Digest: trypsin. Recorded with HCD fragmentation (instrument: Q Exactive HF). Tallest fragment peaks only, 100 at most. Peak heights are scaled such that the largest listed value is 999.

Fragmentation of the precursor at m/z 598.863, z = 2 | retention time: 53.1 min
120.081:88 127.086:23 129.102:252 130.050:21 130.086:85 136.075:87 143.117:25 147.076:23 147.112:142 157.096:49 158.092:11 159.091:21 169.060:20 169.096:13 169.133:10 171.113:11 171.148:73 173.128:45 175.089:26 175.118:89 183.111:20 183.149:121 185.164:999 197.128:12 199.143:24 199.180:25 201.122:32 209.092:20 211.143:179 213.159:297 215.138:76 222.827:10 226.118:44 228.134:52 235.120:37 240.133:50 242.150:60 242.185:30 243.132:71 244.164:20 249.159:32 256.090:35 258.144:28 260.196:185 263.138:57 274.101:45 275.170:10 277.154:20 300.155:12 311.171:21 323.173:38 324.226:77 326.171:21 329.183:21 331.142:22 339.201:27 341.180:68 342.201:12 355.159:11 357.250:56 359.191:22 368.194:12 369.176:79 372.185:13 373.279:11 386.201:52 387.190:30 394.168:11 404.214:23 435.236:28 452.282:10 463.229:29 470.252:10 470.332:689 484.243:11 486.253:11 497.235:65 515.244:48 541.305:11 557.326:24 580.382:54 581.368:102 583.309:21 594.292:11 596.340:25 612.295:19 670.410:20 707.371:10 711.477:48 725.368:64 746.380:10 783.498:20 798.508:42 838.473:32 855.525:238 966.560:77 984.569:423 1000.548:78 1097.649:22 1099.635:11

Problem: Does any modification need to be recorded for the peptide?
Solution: Yep: deamidation on Q3.

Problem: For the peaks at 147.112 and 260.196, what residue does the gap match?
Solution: The gap is 113.084, which matches leucine or isoleucine (L/I), residue mass 113.084.

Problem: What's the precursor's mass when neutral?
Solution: 1195.711 Da, where the mass equals 2 times (m/z − 1.00728).

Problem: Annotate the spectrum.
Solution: y1 147.112, y2 260.196, y3 373.279, y4 470.332, y6 711.477, y7 798.508, y8 855.525, y9 984.569, y10 1097.649, b2 213.159, b3 342.201, b5 486.253, y1-H2O 129.102, y1-NH3 130.086, y2-H2O 242.185, y5-NH3 581.368, y9-H2O 966.560, a2 185.164, internal SL-CO 173.128, internal SL-H2O 183.111, internal PI-CO 183.149, internal SL 201.122, internal PI 211.143, internal IQ[Deamidated]-CO 215.138, internal QP 226.118, internal GSL-H2O 240.133, internal LQ 242.150, internal IQ[Deamidated] 243.132, internal Q[Deamidated]GS-H2O 256.090, internal GSL 258.144, internal Q[Deamidated]GS 274.101, internal IQ[Deamidated]G 300.155, internal SLQ-H2O 311.171, internal PII 324.226, internal SLQ 329.183, internal LQP 339.201, internal GSLQ 386.201, internal LQPI 452.282

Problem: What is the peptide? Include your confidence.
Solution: {"VIQ[Deamidated]GSLQPIIK": "99%"}

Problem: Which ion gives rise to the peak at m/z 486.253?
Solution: The annotation at m/z 486.253 is b5, which stands for the first 5 residues (VIQGS), charge 1+.

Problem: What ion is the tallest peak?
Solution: What appears at m/z 185.164 is a2, namely the first 2 residues (VI), charge 1+, minus CO.

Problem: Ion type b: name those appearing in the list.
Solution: b2, b3 and b5.

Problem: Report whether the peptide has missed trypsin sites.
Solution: No site was missed.